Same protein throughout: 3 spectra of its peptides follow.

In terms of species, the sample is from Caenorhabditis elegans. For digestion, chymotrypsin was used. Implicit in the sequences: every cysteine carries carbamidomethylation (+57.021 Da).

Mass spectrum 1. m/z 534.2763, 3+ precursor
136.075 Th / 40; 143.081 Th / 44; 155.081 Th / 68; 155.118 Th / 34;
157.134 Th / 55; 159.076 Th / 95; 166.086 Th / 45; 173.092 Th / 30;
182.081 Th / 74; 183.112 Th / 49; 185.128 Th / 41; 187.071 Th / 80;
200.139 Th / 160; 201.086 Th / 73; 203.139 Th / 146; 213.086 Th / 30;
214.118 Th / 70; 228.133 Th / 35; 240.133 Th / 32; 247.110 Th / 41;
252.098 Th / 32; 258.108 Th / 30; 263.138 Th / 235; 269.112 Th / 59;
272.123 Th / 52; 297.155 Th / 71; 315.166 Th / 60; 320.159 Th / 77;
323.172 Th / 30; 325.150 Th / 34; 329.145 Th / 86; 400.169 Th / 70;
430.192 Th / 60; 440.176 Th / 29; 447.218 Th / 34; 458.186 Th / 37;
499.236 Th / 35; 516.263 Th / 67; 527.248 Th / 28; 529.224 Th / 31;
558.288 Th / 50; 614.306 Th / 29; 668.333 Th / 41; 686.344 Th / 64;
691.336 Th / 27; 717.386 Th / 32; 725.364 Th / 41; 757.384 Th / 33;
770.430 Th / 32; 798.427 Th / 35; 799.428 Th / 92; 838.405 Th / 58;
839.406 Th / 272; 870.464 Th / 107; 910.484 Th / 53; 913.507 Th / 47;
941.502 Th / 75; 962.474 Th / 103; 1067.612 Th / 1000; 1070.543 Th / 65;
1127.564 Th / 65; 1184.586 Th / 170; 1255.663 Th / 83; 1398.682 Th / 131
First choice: KADDKQIAAEGGVDAL
Confidence in the match: 99%
Could also be: none
Interpreted peaks:
- b(2)-NH3, 183.112
- y(2)-H2O, 185.128
- b(2), 200.139
- y(2), 203.139
- internal GGV, 214.118
- internal AEG, 258.108
- internal AAE, 272.123
- b(3)-H2O, 297.155
- b(3), 315.166
- internal AAEG, 329.145
- b(4), 430.192
- b(5), 558.288
- b(6)-H2O, 668.333
- b(6), 686.344
- b(14)-NH3++, 691.336
- b(7), 799.428
- b(8), 870.464
- a(9), 913.507
- b(9), 941.502
- b(10), 1070.543
- b(11), 1127.564
- b(12), 1184.586
- b(14), 1398.682

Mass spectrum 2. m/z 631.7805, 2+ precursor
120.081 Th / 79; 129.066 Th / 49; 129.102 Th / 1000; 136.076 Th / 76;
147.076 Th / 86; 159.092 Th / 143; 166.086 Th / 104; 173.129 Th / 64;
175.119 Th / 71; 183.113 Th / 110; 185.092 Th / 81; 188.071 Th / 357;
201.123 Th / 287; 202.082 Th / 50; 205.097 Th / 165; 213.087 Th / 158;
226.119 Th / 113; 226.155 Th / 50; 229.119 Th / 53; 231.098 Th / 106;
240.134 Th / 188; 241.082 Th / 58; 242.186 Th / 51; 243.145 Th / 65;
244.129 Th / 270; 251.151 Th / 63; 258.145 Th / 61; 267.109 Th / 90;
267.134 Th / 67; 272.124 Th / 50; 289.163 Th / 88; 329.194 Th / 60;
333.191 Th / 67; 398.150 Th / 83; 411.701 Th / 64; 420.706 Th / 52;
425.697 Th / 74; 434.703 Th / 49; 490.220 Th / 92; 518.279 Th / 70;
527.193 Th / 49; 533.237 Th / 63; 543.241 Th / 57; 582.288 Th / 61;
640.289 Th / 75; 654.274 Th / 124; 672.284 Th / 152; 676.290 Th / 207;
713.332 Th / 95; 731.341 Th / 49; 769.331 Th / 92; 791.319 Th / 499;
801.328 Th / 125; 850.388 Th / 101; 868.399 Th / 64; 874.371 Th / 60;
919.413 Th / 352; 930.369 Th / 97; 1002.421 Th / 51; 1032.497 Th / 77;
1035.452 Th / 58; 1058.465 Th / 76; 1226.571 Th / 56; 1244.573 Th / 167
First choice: [Gln->pyro-Glu]-QESSKEEEKW
Confidence in the match: 99%
Could also be: none
Interpreted peaks:
- imm W, 159.092
- y(1), 205.097
- a(2), 213.087
- b(2), 241.082
- b(5)++, 272.124
- y(2), 333.191
- b(5), 543.241
- b(6)-H2O, 654.274
- b(6), 672.284
- b(7), 801.328
- b(8), 930.369
- b(9), 1058.465

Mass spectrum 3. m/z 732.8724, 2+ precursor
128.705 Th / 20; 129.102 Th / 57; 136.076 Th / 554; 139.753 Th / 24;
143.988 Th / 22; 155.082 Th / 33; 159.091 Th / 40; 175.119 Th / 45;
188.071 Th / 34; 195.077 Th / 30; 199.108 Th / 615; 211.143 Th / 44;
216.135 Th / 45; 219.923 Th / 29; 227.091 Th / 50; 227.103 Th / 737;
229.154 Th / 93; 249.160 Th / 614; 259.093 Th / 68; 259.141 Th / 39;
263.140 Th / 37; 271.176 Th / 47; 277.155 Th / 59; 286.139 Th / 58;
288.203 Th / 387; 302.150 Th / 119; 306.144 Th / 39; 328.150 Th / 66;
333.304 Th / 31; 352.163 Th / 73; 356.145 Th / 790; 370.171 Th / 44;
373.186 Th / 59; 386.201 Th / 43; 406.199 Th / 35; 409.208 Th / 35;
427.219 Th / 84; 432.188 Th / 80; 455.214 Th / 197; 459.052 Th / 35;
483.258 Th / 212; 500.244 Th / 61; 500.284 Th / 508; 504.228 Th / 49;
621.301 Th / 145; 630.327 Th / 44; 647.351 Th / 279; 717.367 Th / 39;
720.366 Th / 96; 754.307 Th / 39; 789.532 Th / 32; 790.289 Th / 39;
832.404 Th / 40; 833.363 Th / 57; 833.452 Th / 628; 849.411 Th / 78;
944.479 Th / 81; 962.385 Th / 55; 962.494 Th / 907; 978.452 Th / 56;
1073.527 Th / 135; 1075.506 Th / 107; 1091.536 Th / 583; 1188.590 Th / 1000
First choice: YLPEEVSFPDRL
Confidence in the match: 99%
Could also be: none
Interpreted peaks:
- imm Y, 136.076
- internal PE-CO, 199.108
- internal LP, 211.143
- internal PE, 227.103
- a(2), 249.160
- internal EE, 259.093
- b(2)-H2O, 259.141
- y(2)-NH3, 271.176
- b(2), 277.155
- y(2), 288.203
- internal PEE, 356.145
- y(3)-NH3, 386.201
- internal PEEV, 455.214
- y(4)-NH3, 483.258
- y(4), 500.284
- y(5)-NH3, 630.327
- y(5), 647.351
- y(7), 833.452
- y(8)-H2O, 944.479
- y(8), 962.494
- y(9)-H2O, 1073.527
- y(9), 1091.536
- y(10), 1188.590

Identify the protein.
Mitochondrial proton/calcium exchanger protein (letm-1, Q9XVM0).

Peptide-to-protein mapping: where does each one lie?
QESSKEEEKW (179-188), KADDKQIAAEGGVDAL (296-311), YLPEEVSFPDRL (363-374).

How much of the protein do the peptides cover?
They account for 38 of the protein's 784 residues (5%).